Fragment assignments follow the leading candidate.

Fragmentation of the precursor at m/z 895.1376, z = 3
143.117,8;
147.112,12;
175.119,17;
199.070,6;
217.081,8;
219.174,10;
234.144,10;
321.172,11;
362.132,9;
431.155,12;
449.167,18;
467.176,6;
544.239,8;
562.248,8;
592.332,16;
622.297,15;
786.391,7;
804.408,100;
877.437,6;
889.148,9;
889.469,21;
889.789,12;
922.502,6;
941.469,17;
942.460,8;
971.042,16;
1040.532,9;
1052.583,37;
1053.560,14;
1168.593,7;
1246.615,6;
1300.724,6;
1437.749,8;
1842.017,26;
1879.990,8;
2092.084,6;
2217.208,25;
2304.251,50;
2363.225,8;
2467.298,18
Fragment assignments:
y1	147.11
y2	234.14
y3	321.17
y6	592.33
y8	804.41
y9	941.47
y10	1040.53
y11	1168.59
y13	1437.75
y17(2+)	971.04
y18(2+)	1052.58
y19	2217.21
y20	2304.25
y21	2467.30
b2	217.08
b4	467.18
b15	1879.99
b17	2092.08
b20	2363.23
y8-H2O	786.39
b2-H2O	199.07
b3-H2O	362.13
b4-H2O	449.17
b5-H2O	562.25
precursor-NH3(3+)	889.47
Rank 1: ESYSIYIYKVLK(+27.99)QVHPDTGISSK, likely; or ESYSIYIYK(+27.99)VLKQVHPDTGISSK, unlikely
These differ only in where the modification sits.
Source protein: Histone H2B type 1-A (H2BC1, Q96A08)

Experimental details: This one is from Homo sapiens. The sample: material: laser-microdissected glomeruli (FFPE kidney biopsy); clinical group: C3 glomerulonephritis. The digest was prepared with trypsin.